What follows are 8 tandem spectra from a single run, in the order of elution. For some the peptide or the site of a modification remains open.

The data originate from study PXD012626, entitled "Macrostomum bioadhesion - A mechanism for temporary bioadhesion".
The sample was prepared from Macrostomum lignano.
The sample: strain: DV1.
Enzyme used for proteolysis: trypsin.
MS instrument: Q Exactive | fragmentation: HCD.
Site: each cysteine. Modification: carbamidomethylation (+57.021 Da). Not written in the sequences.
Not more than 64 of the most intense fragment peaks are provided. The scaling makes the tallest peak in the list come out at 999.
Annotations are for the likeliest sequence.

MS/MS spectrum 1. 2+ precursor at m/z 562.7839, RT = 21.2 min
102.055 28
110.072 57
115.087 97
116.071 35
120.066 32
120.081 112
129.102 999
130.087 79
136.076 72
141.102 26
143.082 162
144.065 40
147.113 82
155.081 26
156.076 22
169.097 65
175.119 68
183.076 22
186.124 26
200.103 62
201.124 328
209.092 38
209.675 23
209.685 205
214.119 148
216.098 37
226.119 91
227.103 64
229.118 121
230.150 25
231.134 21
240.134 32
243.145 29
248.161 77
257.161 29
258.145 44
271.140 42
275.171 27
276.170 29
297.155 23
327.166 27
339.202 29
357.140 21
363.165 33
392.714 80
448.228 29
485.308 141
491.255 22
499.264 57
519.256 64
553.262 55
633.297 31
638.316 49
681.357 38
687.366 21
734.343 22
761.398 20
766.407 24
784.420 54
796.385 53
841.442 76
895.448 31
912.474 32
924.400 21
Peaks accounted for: 129.10 (y1-H2O) | 201.12 (a2) | 229.12 (b2) | 147.11 (y1) | 130.09 (y1-NH3) | 136.08 (immonium Y) | 553.26 (y5) | 796.39 (y7) | 258.15 (y2-H2O) | 681.36 (y6) | 895.45 (y8) | 448.23 (y8++) | 243.15 (int. KGG) | 102.06 (immonium E)
Best hit: DLVDKGGYEK as its M+1 isotope (prob. 0.80)

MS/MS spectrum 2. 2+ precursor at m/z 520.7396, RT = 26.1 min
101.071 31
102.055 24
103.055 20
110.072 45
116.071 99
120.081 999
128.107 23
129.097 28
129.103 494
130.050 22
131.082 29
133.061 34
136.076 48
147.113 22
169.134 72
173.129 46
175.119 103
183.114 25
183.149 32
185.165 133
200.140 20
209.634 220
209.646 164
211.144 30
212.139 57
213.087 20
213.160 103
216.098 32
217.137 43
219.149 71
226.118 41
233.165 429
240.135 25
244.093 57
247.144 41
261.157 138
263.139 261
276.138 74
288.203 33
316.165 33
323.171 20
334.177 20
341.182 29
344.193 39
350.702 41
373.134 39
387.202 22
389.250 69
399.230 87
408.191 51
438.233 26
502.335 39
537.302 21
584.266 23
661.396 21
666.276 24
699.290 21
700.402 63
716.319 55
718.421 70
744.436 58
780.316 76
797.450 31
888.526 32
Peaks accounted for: 120.08 (immonium F) | 233.17 (a2) | 261.16 (b2) | 780.32 (b6) | 716.32 (y6-CH4SO) | 408.19 (y3) | 373.13 (int. NEE) | 344.19 (y3-CH4SO) | 133.06 (y1) | 666.28 (y5) | 102.06 (immonium E)
Best hit: FLNEEM[Oxidation]KN (prob. 0.45)

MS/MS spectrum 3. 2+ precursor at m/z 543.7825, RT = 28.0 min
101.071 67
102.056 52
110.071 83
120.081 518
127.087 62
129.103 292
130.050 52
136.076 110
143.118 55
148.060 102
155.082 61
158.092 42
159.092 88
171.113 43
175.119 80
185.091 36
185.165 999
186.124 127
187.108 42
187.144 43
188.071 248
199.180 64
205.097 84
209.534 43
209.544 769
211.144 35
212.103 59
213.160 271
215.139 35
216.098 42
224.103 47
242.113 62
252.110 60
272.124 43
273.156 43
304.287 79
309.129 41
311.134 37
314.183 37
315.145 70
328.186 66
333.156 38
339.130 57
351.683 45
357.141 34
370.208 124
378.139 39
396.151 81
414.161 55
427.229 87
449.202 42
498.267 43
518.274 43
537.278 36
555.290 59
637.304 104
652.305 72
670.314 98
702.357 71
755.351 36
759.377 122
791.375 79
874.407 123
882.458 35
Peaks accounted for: 185.17 (a2) | 213.16 (b2) | 370.21 (int. PSGK) | 874.41 (y8) | 759.38 (y7) | 159.09 (immonium W) | 205.10 (y1) | 702.36 (y6) | 315.15 (y2-H2O) | 101.07 (immonium Q) | 328.19 (b3) | 242.11 (int. GPS) | 224.10 (int. GPS-H2O) | 351.68 (y6++) | 273.16 (int. SGK) | 498.27 (int. PSGKQ) | 518.27 (y4) | 272.12 (int. VDG) | 333.16 (y2) | 314.18 (int. GKQ) | 882.46 (b9) | 357.14 (int. DGPS)
Best hit: IVDGPSGKQW (prob. 0.99)
Molecular formula: C49H75N13O15; Monoisotopic mass: 1085.5506 Da

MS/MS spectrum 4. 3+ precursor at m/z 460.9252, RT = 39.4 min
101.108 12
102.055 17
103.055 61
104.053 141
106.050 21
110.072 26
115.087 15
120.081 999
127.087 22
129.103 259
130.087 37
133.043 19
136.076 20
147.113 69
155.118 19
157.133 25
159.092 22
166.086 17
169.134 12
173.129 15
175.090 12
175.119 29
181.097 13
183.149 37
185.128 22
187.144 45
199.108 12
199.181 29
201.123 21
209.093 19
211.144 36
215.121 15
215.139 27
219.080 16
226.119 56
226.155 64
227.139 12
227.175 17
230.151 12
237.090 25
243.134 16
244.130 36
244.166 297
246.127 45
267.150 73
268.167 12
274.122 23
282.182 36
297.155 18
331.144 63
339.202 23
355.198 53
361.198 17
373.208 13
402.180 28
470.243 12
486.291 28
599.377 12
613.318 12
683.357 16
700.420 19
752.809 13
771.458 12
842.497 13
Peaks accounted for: 120.08 (immonium F) | 244.17 (y2) | 129.10 (y1-H2O) | 267.15 (a2) | 147.11 (y1) | 226.16 (y2-H2O) | 355.20 (y3-H2O) | 187.14 (int. TL-CO) | 130.09 (y1-NH3) | 244.13 (int. DK) | 199.18 (int. LL-CO) | 486.29 (y4) | 215.14 (int. TL) | 700.42 (y6) | 102.06 (immonium E) | 227.18 (int. LL) | 243.13 (int. LE) | 842.50 (y8) | 373.21 (y3) | 599.38 (y5) | 101.11 (immonium K) | 771.46 (y7) | 227.14 (y2-NH3)
Best hit: FFDKAATLLEPK as its M+1 isotope (prob. 0.99)
Molecular formula: C66H102N14O18; Monoisotopic mass: 1378.7497 Da

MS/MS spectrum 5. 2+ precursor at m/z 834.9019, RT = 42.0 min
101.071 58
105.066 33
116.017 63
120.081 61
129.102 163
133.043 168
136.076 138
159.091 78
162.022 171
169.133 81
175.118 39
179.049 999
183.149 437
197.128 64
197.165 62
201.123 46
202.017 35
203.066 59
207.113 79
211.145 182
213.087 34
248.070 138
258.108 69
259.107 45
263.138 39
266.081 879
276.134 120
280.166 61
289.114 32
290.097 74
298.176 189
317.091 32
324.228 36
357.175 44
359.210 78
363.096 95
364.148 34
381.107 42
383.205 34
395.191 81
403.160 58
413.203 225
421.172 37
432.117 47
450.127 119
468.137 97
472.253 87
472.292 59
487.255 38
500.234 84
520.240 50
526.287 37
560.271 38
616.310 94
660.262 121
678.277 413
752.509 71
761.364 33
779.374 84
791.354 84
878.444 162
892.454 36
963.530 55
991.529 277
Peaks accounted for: 179.05 (y1) | 266.08 (y2) | 183.15 (int. LP-CO) | 678.28 (y6) | 991.53 (b8) | 413.20 (int. PISD) | 298.18 (int. PIS) | 211.15 (int. LP) | 133.04 (immonium C(cam)) | 878.44 (b7) | 136.08 (immonium Y) | 248.07 (y2-H2O) | 660.26 (y6-H2O) | 450.13 (y4-H2O) | 468.14 (y4) | 363.10 (y3-H2O) | 616.31 (b5) | 779.37 (b6) | 791.35 (y7) | 500.23 (int. PISDS) | 359.21 (b3) | 290.10 (int. SDS) | 258.11 (int. EQ) | 280.17 (int. PIS-H2O) | 203.07 (int. SD) | 403.16 (int. EQY-H2O) | 101.07 (immonium Q) | 963.53 (a8) | 520.24 (int. VEQY) | 201.12 (int. IS) | 357.18 (int. VEQ) | 381.11 (y3) | 263.14 (int. YV) | 421.17 (int. EQY) | 324.23 (int. LPI) | 761.36 (b6-H2O)
Best hit: KMVEQYVLPISDSC (prob. 0.99)
Molecular formula: C72H117N17O24S2; Monoisotopic mass: 1667.7899 Da

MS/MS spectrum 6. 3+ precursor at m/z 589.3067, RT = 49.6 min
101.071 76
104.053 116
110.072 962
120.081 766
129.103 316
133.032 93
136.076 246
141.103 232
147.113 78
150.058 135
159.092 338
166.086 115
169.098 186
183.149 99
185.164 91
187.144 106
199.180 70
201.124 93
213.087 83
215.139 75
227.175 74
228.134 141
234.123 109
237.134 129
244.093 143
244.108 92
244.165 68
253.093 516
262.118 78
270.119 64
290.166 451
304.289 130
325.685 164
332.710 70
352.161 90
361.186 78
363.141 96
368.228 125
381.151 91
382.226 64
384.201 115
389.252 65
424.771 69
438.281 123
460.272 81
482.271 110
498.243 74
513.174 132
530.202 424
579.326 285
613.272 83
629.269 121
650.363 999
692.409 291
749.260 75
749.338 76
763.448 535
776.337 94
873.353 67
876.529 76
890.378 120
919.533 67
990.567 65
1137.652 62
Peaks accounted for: 650.36 (b6) | 110.07 (immonium H) | 120.08 (immonium F) | 763.45 (b7) | 253.09 (int. HD) | 530.20 (y4) | 692.41 (int. PIRPDI) | 579.33 (int. PIRPD) | 141.10 (a2) | 169.10 (b2) | 325.69 (b6++) | 244.09 (int. DQ) | 228.13 (int. LN) | 150.06 (y1) | 513.17 (y4-NH3) | 237.13 (int. VH) | 438.28 (b4) | 629.27 (y5) | 890.38 (y7) | 104.05 (immonium M) | 384.20 (int. FVH) | 482.27 (int. IRPD) | 234.12 (int. NF-CO) | 776.34 (y6) | 381.15 (int. HDQ) | 352.16 (int. VHD) | 213.09 (int. PD) | 262.12 (int. NF) | 361.19 (int. NFV) | 101.07 (immonium Q) | 876.53 (b8) | 498.24 (int. NFVH) | 227.18 (int. IL) | 199.18 (int. IL-CO) | 873.35 (y7-NH3) | 990.57 (b9) | 382.23 (b7++) | 1137.65 (b10)
Best hit: APIRPDILNFVHDQM (prob. 0.99)
Molecular formula: C79H124N22O22S; Monoisotopic mass: 1764.8981 Da

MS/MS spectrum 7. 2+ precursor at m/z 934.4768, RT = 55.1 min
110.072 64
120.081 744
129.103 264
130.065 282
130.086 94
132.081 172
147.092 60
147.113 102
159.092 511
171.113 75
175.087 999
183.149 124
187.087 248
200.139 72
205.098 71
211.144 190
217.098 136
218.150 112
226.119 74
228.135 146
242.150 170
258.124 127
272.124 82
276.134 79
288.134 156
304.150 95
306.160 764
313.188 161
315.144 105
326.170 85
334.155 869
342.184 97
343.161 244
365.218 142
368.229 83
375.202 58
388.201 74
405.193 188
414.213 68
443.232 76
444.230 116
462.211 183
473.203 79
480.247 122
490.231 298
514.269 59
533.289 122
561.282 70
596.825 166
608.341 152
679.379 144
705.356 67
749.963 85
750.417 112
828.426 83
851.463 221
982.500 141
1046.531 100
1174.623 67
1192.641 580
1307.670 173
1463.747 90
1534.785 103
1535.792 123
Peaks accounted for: 334.16 (b2) | 306.16 (a2) | 120.08 (immonium F) | 1192.64 (y11) | 159.09 (immonium W) | 129.10 (y1-H2O) | 343.16 (int. AGVD) | 851.46 (y8) | 211.14 (int. PL) | 405.19 (b3) | 462.21 (b4) | 1307.67 (y12) | 596.83 (y11++) | 608.34 (y5) | 228.14 (int. AGV) | 679.38 (y6) | 365.22 (y3) | 982.50 (y9) | 258.12 (int. WA) | 183.15 (int. PL-CO) | 1535.79 (y15 isotope) | 533.29 (a5) | 480.25 (y4) | 750.42 (y7) | 218.15 (y2) | 315.14 (int. WAG) | 1534.79 (y15) | 147.11 (y1) | 342.18 (int. PLM) | 130.09 (y1-NH3) | 1463.75 (y14) | 326.17 (int. DPL) | 272.12 (int. GVD) | 443.23 (int. PLMT) | 200.14 (y2-H2O) | 561.28 (b5) | 414.21 (int. WAGV) | 1174.62 (y11-H2O) | 514.27 (int. PLMTA)
Best hit: FWAGVDPLMTAAKDFAK (prob. 0.99)
Molecular formula: C88H130N20O23S; Monoisotopic mass: 1866.9338 Da

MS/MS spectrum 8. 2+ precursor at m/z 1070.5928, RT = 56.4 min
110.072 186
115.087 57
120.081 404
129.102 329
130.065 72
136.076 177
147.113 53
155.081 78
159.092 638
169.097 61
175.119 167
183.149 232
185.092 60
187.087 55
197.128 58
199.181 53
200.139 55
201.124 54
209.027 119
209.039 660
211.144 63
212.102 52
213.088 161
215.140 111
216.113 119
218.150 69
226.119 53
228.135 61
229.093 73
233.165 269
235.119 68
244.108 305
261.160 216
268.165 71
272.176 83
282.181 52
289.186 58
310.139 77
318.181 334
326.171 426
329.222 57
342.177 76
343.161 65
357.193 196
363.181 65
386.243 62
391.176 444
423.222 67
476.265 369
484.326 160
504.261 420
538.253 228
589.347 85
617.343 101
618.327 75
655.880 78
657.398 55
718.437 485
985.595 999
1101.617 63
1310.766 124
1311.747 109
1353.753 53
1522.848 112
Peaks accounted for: 985.60 (y9) | 159.09 (immonium W) | 718.44 (y6) | 391.18 (int. FGW) | 326.17 (int. LPD) | 504.26 (b4) | 120.08 (immonium F) | 476.27 (a4) | 318.18 (b3) | 244.11 (int. GW) | 233.17 (a2) | 183.15 (int. LP-CO) | 538.25 (int. PDPID) | 261.16 (b2) | 357.19 (int. GWL) | 110.07 (immonium H) | 175.12 (y1) | 213.09 (int. PD) | 484.33 (y4) | 1310.77 (y12) | 216.11 (int. GW-CO) | 1522.85 (y14) | 617.34 (b5) | 589.35 (a5) | 655.88 (y12++) | 310.14 (int. PDP) | 268.17 (int. PAV) | 235.12 (int. PH) | 423.22 (int. LPDP) | 211.14 (int. LP) | 169.10 (int. PA) | 185.09 (int. PD-CO) | 197.13 (int. VP)
Best hit: IFGWLPDPIDPAVPHPIVR as its M+1 isotope (prob. 0.99)
Molecular formula: C104H155N25O24; Monoisotopic mass: 2138.1677 Da